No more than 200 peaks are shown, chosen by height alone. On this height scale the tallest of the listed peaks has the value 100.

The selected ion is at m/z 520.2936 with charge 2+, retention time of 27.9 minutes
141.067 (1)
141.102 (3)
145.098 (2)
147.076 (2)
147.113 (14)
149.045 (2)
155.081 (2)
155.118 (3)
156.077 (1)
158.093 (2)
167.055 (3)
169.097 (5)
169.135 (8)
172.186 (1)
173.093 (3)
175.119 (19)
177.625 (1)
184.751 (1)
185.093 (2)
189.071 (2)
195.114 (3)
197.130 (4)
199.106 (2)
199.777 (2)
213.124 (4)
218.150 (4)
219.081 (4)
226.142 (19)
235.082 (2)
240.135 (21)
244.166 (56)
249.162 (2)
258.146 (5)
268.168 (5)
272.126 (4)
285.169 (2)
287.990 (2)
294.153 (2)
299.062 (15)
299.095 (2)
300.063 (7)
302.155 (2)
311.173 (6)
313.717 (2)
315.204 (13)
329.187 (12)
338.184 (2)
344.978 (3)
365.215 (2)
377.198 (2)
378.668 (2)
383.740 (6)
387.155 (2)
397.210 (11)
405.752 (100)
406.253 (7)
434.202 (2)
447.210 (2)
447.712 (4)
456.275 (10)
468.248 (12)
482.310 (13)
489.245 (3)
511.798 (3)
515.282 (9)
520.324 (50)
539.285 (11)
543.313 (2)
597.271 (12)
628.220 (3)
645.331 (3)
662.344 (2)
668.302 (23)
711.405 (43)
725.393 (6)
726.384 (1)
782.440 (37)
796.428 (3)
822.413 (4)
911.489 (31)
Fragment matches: 147.11 (y1) | 244.17 (y2) | 315.20 (y3) | 515.28 (y5) | 711.41 (y7) | 782.44 (y8) | 911.49 (y9) | 258.15 (b2) | 329.19 (b3) | 725.39 (b7) | 796.43 (b8) | 240.14 (b2-H2O) | 311.17 (b3-H2O) | 268.17 (int(APV)) | 272.13 (int(AEA)) | 397.21 (int(EAPV)) | 468.25 (int(PVAEA))
Candidate: KEAPVAEAPK (99%)
Modifications: none | Elemental formula: C46H78N12O15 | Monoisotopic mass: 1038.5710 Da | Bonds covered: 7 of 9 | From protein: Probable elongation factor 1-gamma 1 (At1g09640, O04487) | Species: Arabidopsis thaliana | Precursor neutral mass: 1038.573 Da | Order not shown by the fragments: P4-V5, A6-E7

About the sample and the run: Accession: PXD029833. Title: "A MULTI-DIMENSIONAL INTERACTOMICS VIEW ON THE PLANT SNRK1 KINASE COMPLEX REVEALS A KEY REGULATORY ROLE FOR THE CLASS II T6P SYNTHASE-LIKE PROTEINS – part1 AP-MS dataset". Sample from Arabidopsis thaliana. The digest was prepared with trypsin.